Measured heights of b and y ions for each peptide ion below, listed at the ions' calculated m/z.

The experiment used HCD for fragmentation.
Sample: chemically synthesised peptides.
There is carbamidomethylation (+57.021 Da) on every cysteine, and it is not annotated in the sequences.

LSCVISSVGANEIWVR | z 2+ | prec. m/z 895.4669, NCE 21
175.119 ... 107 <y1>
274.187 ... 107 <y2>
361.154 ... 143 <b3>
460.222 ... 250 <b4>
460.267 ... 214 <y3>
573.307 ... 285 <b5>
660.339 ... 107 <b6>
702.393 ... 36 <y5>
747.371 ... 36 <b7>
795.409 ... 71 <y14^2>
816.436 ... 143 <y6>
846.439 ... 143 <b8>
887.473 ... 285 <y7>
903.460 ... 36 <b9>
944.495 ... 999 <y8>
1043.563 ... 250 <y9>
1130.595 ... 285 <y10>
1217.627 ... 785 <y11>
1330.711 ... 357 <y12>
1429.780 ... 71 <y13>

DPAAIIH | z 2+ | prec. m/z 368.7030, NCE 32
156.077 ... 999 <y1>
213.087 ... 150 <b2>
269.161 ... 370 <y2>
284.124 ... 90 <b3>
311.190 ... 170 <y6^2>
355.161 ... 40 <b4>
382.245 ... 60 <y3>
453.282 ... 140 <y4>
524.319 ... 150 <y5>

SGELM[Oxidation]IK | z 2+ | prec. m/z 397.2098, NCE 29
145.061 ... 569 <b2>
147.113 ... 500 <y1>
260.197 ... 470 <y2>
274.103 ... 160 <b3>
325.183 ... 40 <y5^2>
387.187 ... 40 <b4>
407.232 ... 450 <y3>
520.316 ... 999 <y4>
649.359 ... 509 <y5>
706.380 ... 799 <y6>

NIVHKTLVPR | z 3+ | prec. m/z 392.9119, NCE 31
136.589 ... 30 <y2^2>
175.119 ... 559 <y1>
186.124 ... 60 <y3^2>
228.134 ... 160 <b2>
272.172 ... 949 <y2>
357.237 ... 80 <y6^2>
371.240 ... 410 <y3>
425.767 ... 929 <y7^2>
475.301 ... 559 <y8^2>
484.324 ... 599 <y4>
531.843 ... 110 <y9^2>
585.372 ... 989 <y5>
713.467 ... 999 <y6>
850.526 ... 60 <y7>

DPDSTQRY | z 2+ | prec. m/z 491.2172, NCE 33
182.081 ... 100 <y1>
213.087 ... 370 <b2>
284.148 ... 10 <y4^2>
328.114 ... 230 <b3>
338.182 ... 110 <y2>
400.680 ... 10 <b7^2>
415.146 ... 40 <b4>
433.704 ... 400 <y7^2>
466.241 ... 250 <y3>
567.289 ... 370 <y4>
654.321 ... 799 <y5>
769.348 ... 999 <y6>
866.400 ... 30 <y7>

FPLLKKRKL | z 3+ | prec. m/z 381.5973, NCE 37
132.102 ... 20 <y1>
245.128 ... 30 <b2>
260.197 ... 50 <y2>
336.748 ... 220 <y5^2>
393.290 ... 340 <y6^2>
416.298 ... 160 <y3>
449.832 ... 200 <y7^2>
498.358 ... 90 <y8^2>
544.393 ... 669 <y4>
672.488 ... 999 <y5>
785.572 ... 819 <y6>
898.656 ... 280 <y7>

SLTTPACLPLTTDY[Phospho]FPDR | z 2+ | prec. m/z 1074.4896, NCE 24
175.119 ... 30 <y1>
201.123 ... 70 <b2>
302.171 ... 30 <b3>
387.199 ... 180 <y3>
534.267 ... 30 <y4>
731.339 ... 70 <b7>
777.297 ... 40 <y5>
844.423 ... 130 <b8>
873.384 ... 999 <y14^2>
892.324 ... 30 <y6>
923.908 ... 270 <y15^2>
974.432 ... 90 <y16^2>
993.371 ... 120 <y7>
1054.560 ... 30 <b10>
1094.419 ... 140 <y8>
1304.556 ... 759 <y10>
1417.640 ... 100 <y11>
1577.671 ... 30 <y12>
1745.760 ... 120 <y14>

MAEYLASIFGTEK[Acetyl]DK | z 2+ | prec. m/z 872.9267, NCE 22
147.113 ... 30 <y1>
203.085 ... 60 <b2>
262.140 ... 60 <y2>
332.127 ... 180 <b3>
432.245 ... 70 <y3>
495.191 ... 170 <b4>
561.288 ... 100 <y4>
608.275 ... 280 <b5>
662.336 ... 100 <y5>
679.312 ... 290 <b6>
707.367 ... 40 <y12^2>
719.357 ... 529 <y6>
766.344 ... 110 <b7>
771.888 ... 60 <y13^2>
807.406 ... 20 <y14^2>
866.425 ... 999 <y7>
879.428 ... 120 <b8>
979.509 ... 230 <y8>
1026.496 ... 120 <b9>
1066.542 ... 639 <y9>
1083.518 ... 30 <b10>
1137.579 ... 689 <y10>
1250.663 ... 220 <y11>
1413.726 ... 90 <y12>
1483.714 ... 20 <b13>
1542.769 ... 20 <y13>
1598.741 ... 20 <b14>